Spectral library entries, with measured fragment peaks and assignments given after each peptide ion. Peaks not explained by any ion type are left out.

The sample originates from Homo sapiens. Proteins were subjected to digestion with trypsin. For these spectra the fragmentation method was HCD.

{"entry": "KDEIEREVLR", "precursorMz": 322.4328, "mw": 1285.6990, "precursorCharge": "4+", "peaks": [[101.108, 3, "a1"], [102.055, 15, "E immonium"], [112.087, 5, "R-NH3 immonium"], [158.092, 8, "y1-NH3"], [175.119, 36, "y1"], [226.118, 10, "b2-H2O"], [227.103, 7, "b2-NH3"], [244.129, 11, "b2"], [268.141, 3, "int. ER-H2O"], [271.175, 3, "y2-NH3"], [286.151, 3, "int. ER"], [288.203, 24, "y2"], [328.200, 4, "y5-NH3++"], [336.711, 26, "y5++"], [355.161, 15, "b3-H2O"], [373.171, 20, "b3"], [387.272, 8, "y3"], [392.227, 80, "y6-H2O++"], [401.232, 100, "y6++"], [415.191, 3, "int. ERE"], [450.725, 4, "b7++"], [457.775, 13, "y7++"], [498.307, 6, "y4-H2O"], [514.261, 4, "int. EREV"], [516.315, 10, "y4"]]}
Assignment confidence: 99%

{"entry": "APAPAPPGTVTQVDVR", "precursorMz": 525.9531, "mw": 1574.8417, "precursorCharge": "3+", "peaks": [[112.087, 3, "R-NH3 immonium"], [127.086, 4, "int. PG-CO"], [141.102, 27, "a2"], [155.081, 6, "int. PG"], [158.092, 11, "y1-NH3"], [169.097, 38, "b2"], [173.128, 14, "int. TV-CO"], [175.119, 42, "y1"], [183.113, 6, "int. TV-H2O"], [195.112, 5, "y3++"], [201.123, 4, "int. TV"], [212.102, 5, "int. TQ-H2O"], [212.139, 4, "a3"], [222.123, 5, "b3-H2O"], [228.134, 3, "int. QV"], [230.113, 9, "int. TQ"], [240.133, 14, "b3"], [252.133, 7, "int. PPG"], [257.160, 7, "y2-NH3"], [266.149, 7, "int. PAP"], [274.186, 100, "y2"], [309.191, 6, "a4"], [337.186, 12, "b4"], [353.180, 5, "int. PPGT"], [380.230, 5, "a5"], [389.212, 5, "y3"], [408.223, 11, "b5"], [434.239, 5, "int. PAPAP"], [505.275, 4, "b6"], [599.315, 3, "y5-NH3"], [616.341, 7, "y5"], [659.346, 3, "b8"], [717.387, 14, "y6"], [742.385, 5, "b9-H2O"]]}
Assignment confidence: 99%